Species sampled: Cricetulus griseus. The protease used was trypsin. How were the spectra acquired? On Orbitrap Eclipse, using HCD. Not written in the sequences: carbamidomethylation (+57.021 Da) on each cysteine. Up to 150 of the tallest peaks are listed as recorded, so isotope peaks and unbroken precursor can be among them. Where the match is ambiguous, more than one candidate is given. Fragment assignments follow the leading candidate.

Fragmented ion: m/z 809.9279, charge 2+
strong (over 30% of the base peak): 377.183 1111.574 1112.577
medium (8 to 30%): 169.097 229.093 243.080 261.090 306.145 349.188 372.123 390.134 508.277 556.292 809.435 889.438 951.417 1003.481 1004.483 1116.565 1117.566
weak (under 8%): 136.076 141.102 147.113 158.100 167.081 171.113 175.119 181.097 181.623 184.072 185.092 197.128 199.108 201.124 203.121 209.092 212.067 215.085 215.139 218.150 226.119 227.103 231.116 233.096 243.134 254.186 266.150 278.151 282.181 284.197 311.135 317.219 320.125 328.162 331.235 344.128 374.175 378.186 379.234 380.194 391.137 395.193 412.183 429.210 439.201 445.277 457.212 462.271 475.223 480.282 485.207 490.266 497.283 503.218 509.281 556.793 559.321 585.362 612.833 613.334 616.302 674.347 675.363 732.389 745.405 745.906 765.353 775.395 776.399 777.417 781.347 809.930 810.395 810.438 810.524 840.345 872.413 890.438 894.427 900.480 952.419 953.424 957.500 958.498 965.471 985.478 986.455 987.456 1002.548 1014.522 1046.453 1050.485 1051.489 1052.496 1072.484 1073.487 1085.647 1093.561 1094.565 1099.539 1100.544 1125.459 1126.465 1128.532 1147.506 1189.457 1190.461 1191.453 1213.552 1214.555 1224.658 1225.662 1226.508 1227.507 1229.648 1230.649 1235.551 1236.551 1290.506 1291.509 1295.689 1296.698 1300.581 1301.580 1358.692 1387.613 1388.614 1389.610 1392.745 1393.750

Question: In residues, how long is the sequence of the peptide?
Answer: 18 residues long.

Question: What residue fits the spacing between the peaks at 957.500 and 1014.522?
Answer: The match is glycine (G): gap 57.022, residue mass 57.021.

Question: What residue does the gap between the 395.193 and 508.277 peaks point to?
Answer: The residue mass of leucine or isoleucine (L/I) is 113.084, which matches the gap of 113.084.

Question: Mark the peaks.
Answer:
- 147.113: y1 +K
- 218.150: y2 +A
- 331.235: y3 +L
- 675.363: y7
- 732.389: y8 +G
- 900.480: y10 +PA
- 957.500: y11 +G
- 1014.522: y12 +G
- 1111.574: y13 +P
- 556.292: y13++
- 1224.658: y14 +L
- 612.833: y14++
- 1295.689: y15 +A
- 1392.745: y16 +P
- 745.405: y17++ +P
- 227.103: b2 +EP
- 395.193: b4 +PA
- 508.277: b5 +L
- 201.124: y2-NH3
- 1093.561: y13-H2O
- 209.092: b2-H2O
- 306.145: b3-H2O
- 377.183: b4-H2O
- 490.266: b5-H2O
- 199.108: a2
- 480.282: a5
- 809.930: precursor++
- 141.102: internal-PA-CO
- 169.097: internal-PA
- 215.139: internal-EL-CO
- 226.119: internal-GPA
- 243.134: internal-EL
- 266.150: internal-PPA
- 282.181: internal-PAL
- 379.234: internal-PPAL
- 380.194: internal-PGGPA
- 378.186: b4-H2O 13C
- 509.281: b5 13C
- 556.793: y13++ 13C
- 613.334: y14++ 13C
- 745.906: y17++ 13C
- 810.438: precursor++ 13C
- 958.498: y11 13C
- 1094.565: y13-H2O 13C
- 1112.577: y13 13C
- 1225.662: y14 13C
- 1296.698: y15 13C
- 1393.750: y16 13C

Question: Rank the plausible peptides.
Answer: {"EPPALPGGPAGGTGELAK": 0.99}